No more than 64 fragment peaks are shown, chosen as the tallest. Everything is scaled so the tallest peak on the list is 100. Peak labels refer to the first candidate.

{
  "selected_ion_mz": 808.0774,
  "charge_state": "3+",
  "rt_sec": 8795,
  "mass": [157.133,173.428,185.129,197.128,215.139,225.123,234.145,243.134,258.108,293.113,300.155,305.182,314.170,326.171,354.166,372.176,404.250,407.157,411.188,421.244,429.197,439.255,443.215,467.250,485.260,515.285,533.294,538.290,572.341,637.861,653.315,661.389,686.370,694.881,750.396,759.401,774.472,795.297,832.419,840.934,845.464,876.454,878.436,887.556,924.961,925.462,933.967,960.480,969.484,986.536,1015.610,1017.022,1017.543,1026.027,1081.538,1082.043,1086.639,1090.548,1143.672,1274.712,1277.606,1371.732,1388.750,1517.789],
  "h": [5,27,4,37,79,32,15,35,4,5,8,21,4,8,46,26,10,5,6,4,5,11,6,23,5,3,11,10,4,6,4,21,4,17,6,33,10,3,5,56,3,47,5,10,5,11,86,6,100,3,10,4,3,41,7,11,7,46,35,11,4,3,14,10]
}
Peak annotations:
| m/z | ion |
|---|---|
| 234.145 | y2+ |
| 305.182 | y3+ |
| 404.250 | y4+ |
| 533.294 | y5+ |
| 661.389 | y6+ |
| 774.472 | y7+ |
| 887.556 | y8+ |
| 1015.610 | y9+ |
| 1143.672 | y11+ |
| 572.341 | y11++ |
| 1274.712 | y12+ |
| 637.861 | y12++ |
| 1388.750 | y13+ |
| 694.881 | y13++ |
| 1517.789 | y14+ |
| 759.401 | y14++ |
| 840.934 | y15++ |
| 876.454 | y16++ |
| 933.967 | y17++ |
| 969.484 | y18++ |
| 1026.027 | y19++ |
| 1090.548 | y20++ |
| 243.134 | b2+ |
| 372.176 | b3+ |
| 485.260 | b4+ |
| 515.285 | y5-H2O+ |
| 1371.732 | y13-NH3+ |
| 686.370 | y13-NH3++ |
| 750.396 | y14-H2O++ |
| 832.419 | y15-NH3++ |
| 924.961 | y17-H2O++ |
| 960.480 | y18-H2O++ |
| 1017.022 | y19-H2O++ |
| 1081.538 | y20-H2O++ |
| 1082.043 | y20-NH3++ |
| 225.123 | b2-H2O+ |
| 354.166 | b3-H2O+ |
| 467.250 | b4-H2O+ |
| 538.290 | b5-H2O+ |
| 653.315 | b6-H2O+ |
| 215.139 | a2+ |
| 157.133 | int LA-CO |
| 185.129 | int LA |
| 258.108 | int ADA |
| 293.113 | int YE |
| 300.155 | int LAD |
| 314.170 | int ELA |
| 407.157 | int YEN |
| 429.197 | int ELAD |
| 925.462 | y17-H2O++ 13C |
First choice: EIELADAYENMGAQLIKEVASK (prob. 0.99)
Modifications: none
Elemental formula: C105H172N26O37S
Monoisotopic mass: 2421.2097 Da
Precursor error: +0.3 ppm
Share of listed intensity explained: 88%
Backbone bonds with an ion: 18 of 21
Species: Enterocloster citroniae

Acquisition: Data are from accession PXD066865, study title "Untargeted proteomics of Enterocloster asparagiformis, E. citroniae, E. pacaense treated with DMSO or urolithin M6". Study of urolithin metabolism by gut Enterocloster species. Cultures of E. asparagiformis, E. citroniae and E. pacaense were treated with urolithin M6 or DMSO vehicle, and untargeted proteomics was used to find proteins induced by the urolithin, leading to a 10-hydroxy urolithin dehydroxylase operon (uxd). Sample conditions: material: cell lysate; treatment: vehicle (DMSO); time: 4 h. Protein digestion was performed with trypsin. MS/MS acquired on Orbitrap Fusion.